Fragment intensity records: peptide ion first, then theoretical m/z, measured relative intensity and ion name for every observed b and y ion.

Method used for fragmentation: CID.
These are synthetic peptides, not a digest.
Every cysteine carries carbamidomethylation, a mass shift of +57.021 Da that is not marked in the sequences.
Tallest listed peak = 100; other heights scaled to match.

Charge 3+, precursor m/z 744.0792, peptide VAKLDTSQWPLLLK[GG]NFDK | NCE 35
[262.140, 13] = y2
[299.208, 10] = b3
[314.687, 5] = b6 2+
[358.203, 7] = b7 2+
[383.198, 9] = y5 2+
[409.208, 11] = y3
[412.292, 18] = b4
[422.232, 3] = b8 2+
[439.740, 17] = y6 2+
[496.282, 15] = y7 2+
[515.272, 29] = b9 2+
[523.251, 38] = y4
[527.319, 25] = b5
[552.824, 6] = y8 2+
[563.798, 20] = b10 2+
[601.351, 100] = y9 2+
[620.340, 26] = b11 2+
[628.366, 18] = b6
[676.882, 61] = b12 2+
[694.390, 58] = y10 2+
[715.398, 73] = b7
[733.424, 15] = b13 2+
[758.420, 10] = y11 2+
[765.389, 70] = y5
[801.936, 26] = y12 2+
[843.457, 67] = b8
[852.459, 28] = y13 2+
[854.493, 24] = b14 2+
[878.473, 88] = y6
[909.973, 35] = y14 2+
[911.515, 18] = b15 2+
[966.515, 49] = y15 2+
[985.049, 90] = b16 2+
[991.557, 47] = y7
[1029.536, 69] = b9
[1030.562, 54] = y16 2+
[1042.562, 45] = b17 2+
[1066.081, 3] = y17 2+
[1104.641, 18] = y8
[1126.589, 5] = b10
[1201.694, 75] = y9
[1239.673, 12] = b11
[1352.757, 6] = b12
[1387.773, 4] = y10
[1465.841, 1] = b13

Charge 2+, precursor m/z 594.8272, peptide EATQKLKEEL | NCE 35
[201.087, 2] = b2
[316.187, 4] = y5 2+
[390.187, 2] = y3
[430.193, 2] = b4
[444.263, 1] = y7 2+
[464.759, 9] = b8 2+
[494.787, 14] = y8 2+
[518.282, 6] = y4
[529.280, 100] = b9 2+
[530.306, 12] = y9 2+
[558.288, 5] = b5
[631.366, 6] = y5
[671.372, 10] = b6
[759.461, 6] = y6
[799.467, 4] = b7
[887.520, 2] = y7
[928.510, 5] = b8
[988.567, 1] = y8
[1057.552, 1] = b9
[1059.604, 10] = y9

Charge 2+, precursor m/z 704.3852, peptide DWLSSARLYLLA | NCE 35
[203.139, 2] = y2
[316.223, 3] = y3
[479.286, 2] = y4
[502.230, 2] = b4
[546.777, 8] = b9 2+
[589.262, 8] = b5
[592.370, 2] = y5
[603.319, 62] = b10 2+
[660.299, 100] = b6
[748.472, 2] = y6
[816.400, 4] = b7
[819.509, 2] = y7
[906.541, 3] = y8
[929.484, 6] = b8
[993.573, 2] = y9
[1092.547, 15] = b9
[1205.631, 28] = b10

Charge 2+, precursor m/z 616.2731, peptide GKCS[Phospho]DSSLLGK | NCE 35
[186.124, 3] = b2
[204.134, 5] = y2
[317.218, 5] = y3
[346.154, 2] = b3
[430.302, 2] = y4
[458.168, 1] = b8 2+
[513.153, 7] = b4
[517.334, 2] = y5
[523.715, 3] = y9 2+
[543.220, 2] = b10 2+
[587.762, 100] = y10 2+
[604.366, 10] = y6
[628.180, 4] = b5
[715.212, 1] = b6
[719.393, 4] = y7
[802.244, 1] = b7
[886.392, 3] = y8
[915.328, 1] = b8
[1028.412, 8] = b9
[1046.422, 4] = y9
[1085.433, 2] = b10

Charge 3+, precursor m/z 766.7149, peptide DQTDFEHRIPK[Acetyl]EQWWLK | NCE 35
[244.093, 6] = b2
[260.197, 3] = y2
[345.140, 5] = b3
[380.711, 1] = y5 2+
[446.276, 5] = y3
[460.167, 4] = b4
[515.223, 14] = b8 2+
[571.765, 16] = b9 2+
[578.811, 21] = y8 2+
[607.236, 2] = b5
[620.291, 3] = b10 2+
[632.355, 4] = y4
[635.353, 3] = y9 2+
[705.344, 6] = b11 2+
[713.404, 25] = y10 2+
[736.278, 7] = b6
[760.414, 3] = y5
[781.933, 30] = y11 2+
[833.895, 5] = b13 2+
[846.454, 26] = y12 2+
[873.337, 6] = b7
[889.457, 5] = y6
[919.989, 50] = y13 2+
[926.934, 17] = b14 2+
[977.502, 25] = y14 2+
[1019.974, 20] = b15 2+
[1028.026, 100] = y15 2+
[1029.438, 33] = b8
[1059.562, 2] = y7
[1076.516, 14] = b16 2+
[1142.522, 8] = b9
[1156.615, 24] = y8
[1269.699, 2] = y9

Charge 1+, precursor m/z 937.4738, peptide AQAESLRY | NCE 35
[338.182, 4] = y2
[400.183, 8] = b4
[451.266, 15] = y3
[487.215, 4] = b5
[538.298, 100] = y4
[600.299, 12] = b6
[667.341, 8] = y5
[738.378, 19] = y6
[756.400, 100] = b7

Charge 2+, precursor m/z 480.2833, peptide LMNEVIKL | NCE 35
[245.132, 26] = b2
[260.197, 34] = y2
[301.200, 3] = y5 2+
[358.221, 8] = y6 2+
[359.175, 15] = b3
[373.281, 15] = y3
[414.736, 70] = b7 2+
[423.741, 23] = y7 2+
[472.349, 100] = y4
[488.217, 5] = b4
[587.286, 11] = b5
[601.392, 12] = y5
[700.370, 41] = b6
[715.435, 92] = y6
[828.465, 32] = b7
[846.475, 11] = y7

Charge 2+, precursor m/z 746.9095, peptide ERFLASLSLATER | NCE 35
[286.151, 3] = b2
[405.209, 2] = y3
[433.219, 3] = b3
[474.261, 2] = y9 2+
[476.246, 4] = y4
[530.803, 8] = y10 2+
[544.809, 1] = b10 2+
[546.303, 3] = b4
[589.330, 4] = y5
[595.332, 1] = b11 2+
[617.341, 4] = b5
[659.854, 4] = b12 2+
[676.362, 10] = y6
[682.388, 100] = y12 2+
[704.373, 3] = b6
[789.446, 5] = y7
[817.457, 4] = b7
[876.479, 14] = y8
[904.489, 4] = b8
[947.516, 16] = y9
[1017.573, 5] = b9
[1060.600, 8] = y10
[1088.610, 7] = b10
[1189.658, 5] = b11
[1207.668, 16] = y11
[1318.700, 10] = b12

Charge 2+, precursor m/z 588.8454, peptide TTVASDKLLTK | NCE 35
[203.103, 7] = b2
[248.160, 10] = y2
[302.171, 5] = b3
[359.229, 1] = y6 2+
[361.245, 7] = y3
[373.208, 8] = b4
[402.745, 4] = y7 2+
[438.263, 16] = y8 2+
[460.240, 3] = b5
[474.329, 10] = y4
[487.798, 100] = y9 2+
[515.793, 1] = b10 2+
[538.322, 18] = y10 2+
[575.267, 10] = b6
[602.424, 27] = y5
[703.362, 3] = b7
[717.451, 15] = y6
[804.483, 57] = y7
[816.446, 9] = b8
[875.520, 83] = y8
[929.530, 20] = b9
[974.588, 40] = y9
[1030.578, 13] = b10

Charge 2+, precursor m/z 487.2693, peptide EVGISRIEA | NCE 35
[219.098, 8] = y2
[229.118, 9] = b2
[286.140, 2] = b3
[332.182, 3] = y3
[344.703, 1] = y6 2+
[373.214, 8] = y7 2+
[399.224, 9] = b4
[422.748, 2] = y8 2+
[442.745, 24] = b8 2+
[575.315, 100] = y5
[642.357, 2] = b6
[688.399, 2] = y6
[745.420, 33] = y7
[755.441, 6] = b7

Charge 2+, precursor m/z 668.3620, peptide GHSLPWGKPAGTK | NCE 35
[195.088, 5] = b2
[282.120, 11] = b3
[329.698, 1] = y7 2+
[395.204, 11] = b4
[471.264, 7] = y9 2+
[473.272, 14] = y5
[492.257, 1] = b5
[527.806, 3] = y10 2+
[544.785, 3] = b11 2+
[571.322, 10] = y11 2+
[595.309, 6] = b12 2+
[601.367, 3] = y6
[639.851, 3] = y12 2+
[658.388, 38] = y7
[678.336, 2] = b6
[735.357, 3] = b7
[844.468, 7] = y8
[863.452, 8] = b8
[941.520, 100] = y9
[1031.542, 2] = b10
[1054.604, 18] = y10
[1088.564, 1] = b11
[1141.636, 20] = y11
[1189.611, 3] = b12

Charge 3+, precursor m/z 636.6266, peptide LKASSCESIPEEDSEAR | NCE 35
[246.156, 2] = y2
[432.200, 1] = b8 2+
[462.231, 2] = y4
[466.701, 100] = y8 2+
[488.742, 6] = b9 2+
[523.243, 2] = y9 2+
[577.258, 3] = y5
[666.311, 1] = b12 2+
[706.300, 5] = y6
[831.862, 1] = b15 2+
[835.343, 3] = y7
[863.393, 4] = b8
[932.396, 33] = y8
[976.477, 33] = b9

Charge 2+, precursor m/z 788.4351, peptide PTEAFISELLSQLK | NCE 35
[260.197, 4] = y2
[328.150, 9] = b3
[388.255, 7] = y3
[399.187, 17] = b4
[415.753, 2] = y7 2+
[459.269, 2] = y8 2+
[475.287, 62] = y4
[546.256, 25] = b5
[588.372, 27] = y5
[589.345, 6] = y10 2+
[624.864, 3] = y11 2+
[659.340, 35] = b6
[689.385, 3] = y12 2+
[701.456, 22] = y6
[739.909, 6] = y13 2+
[746.372, 17] = b7
[830.498, 21] = y7
[875.415, 8] = b8
[917.530, 100] = y8
[988.499, 20] = b9
[1030.614, 62] = y9
[1101.583, 34] = b10
[1177.683, 39] = y10
[1188.615, 6] = b11
[1248.720, 16] = y11
[1316.673, 6] = b12
[1377.762, 17] = y12
[1429.757, 10] = b13
[1478.810, 4] = y13

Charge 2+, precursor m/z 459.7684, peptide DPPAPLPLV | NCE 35
[213.087, 5] = b2
[231.170, 5] = y2
[310.140, 2] = b3
[328.223, 100] = y3
[381.177, 21] = b4
[441.307, 11] = y4
[478.230, 4] = b5
[538.360, 21] = y5
[591.314, 90] = b6
[688.366, 11] = b7
[706.450, 5] = y7
[801.451, 83] = b8
[803.503, 2] = y8